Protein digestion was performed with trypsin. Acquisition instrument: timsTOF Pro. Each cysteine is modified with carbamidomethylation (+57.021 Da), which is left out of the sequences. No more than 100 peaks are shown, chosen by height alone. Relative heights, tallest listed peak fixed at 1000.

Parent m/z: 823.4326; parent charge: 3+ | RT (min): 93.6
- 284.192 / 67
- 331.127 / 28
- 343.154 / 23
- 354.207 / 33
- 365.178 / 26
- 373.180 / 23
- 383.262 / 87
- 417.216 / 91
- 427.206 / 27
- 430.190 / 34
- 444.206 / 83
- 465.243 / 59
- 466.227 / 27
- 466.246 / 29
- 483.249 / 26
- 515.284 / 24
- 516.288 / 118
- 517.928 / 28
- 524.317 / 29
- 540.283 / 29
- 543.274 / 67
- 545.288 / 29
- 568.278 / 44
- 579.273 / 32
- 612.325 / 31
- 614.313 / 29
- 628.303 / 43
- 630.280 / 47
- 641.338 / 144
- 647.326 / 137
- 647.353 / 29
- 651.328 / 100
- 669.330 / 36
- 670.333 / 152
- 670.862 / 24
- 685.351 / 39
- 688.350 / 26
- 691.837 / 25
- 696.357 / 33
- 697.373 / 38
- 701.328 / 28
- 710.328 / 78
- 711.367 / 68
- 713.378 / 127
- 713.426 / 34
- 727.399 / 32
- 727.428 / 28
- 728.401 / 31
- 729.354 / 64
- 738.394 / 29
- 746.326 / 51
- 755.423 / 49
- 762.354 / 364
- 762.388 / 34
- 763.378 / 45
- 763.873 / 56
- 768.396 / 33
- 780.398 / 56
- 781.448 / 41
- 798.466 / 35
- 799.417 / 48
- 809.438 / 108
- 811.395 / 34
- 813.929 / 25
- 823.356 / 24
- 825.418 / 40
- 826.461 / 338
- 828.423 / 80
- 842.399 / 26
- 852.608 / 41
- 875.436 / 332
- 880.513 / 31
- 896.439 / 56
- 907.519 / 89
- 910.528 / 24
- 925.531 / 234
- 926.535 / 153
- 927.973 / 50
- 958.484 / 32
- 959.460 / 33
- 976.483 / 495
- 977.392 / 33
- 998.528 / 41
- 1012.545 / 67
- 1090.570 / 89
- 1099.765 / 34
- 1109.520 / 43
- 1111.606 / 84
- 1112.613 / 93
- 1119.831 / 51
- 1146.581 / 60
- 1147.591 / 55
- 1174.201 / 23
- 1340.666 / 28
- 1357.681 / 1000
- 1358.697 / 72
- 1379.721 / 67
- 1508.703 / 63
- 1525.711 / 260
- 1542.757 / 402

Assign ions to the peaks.
y3 +NQR	417.22
y4 +V	516.29
y5 +M	647.33
y6 +D	762.35
y7 +L	875.44
y8 +T	976.48
y9 2+ +I	545.29
y10 +G	1146.58
y12 +PN	1357.68
b3 +VAL	284.19
b4 +V	383.26
b7 +TDN	713.38
b8 +I	826.46
b9 +V	925.53
b10 +W	1111.61
b13 +PNG	1379.72
y8-NH3	959.46
y12-NH3	1340.67
y12-H2O 2+	670.33
y13-H2O 2+	763.38
y13-NH3 2+	763.87
b7-NH3	696.36
b8-NH3	809.44
b9-H2O	907.52
a8	798.47
int. VTDN	430.19
int. TDNI	444.21
int. PNGIT	483.25
b9 13C	926.54
b10 13C	1112.61
y10 13C	1147.59

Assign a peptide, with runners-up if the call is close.
VALVTDNIVWPNGITLDMVNQR
Confidence: near certain

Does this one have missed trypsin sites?
None present.

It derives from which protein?
Low-density lipoprotein receptor-like (ldlrb, A0A8D0DDB6, Sander lucioperca), residues 560 to 581.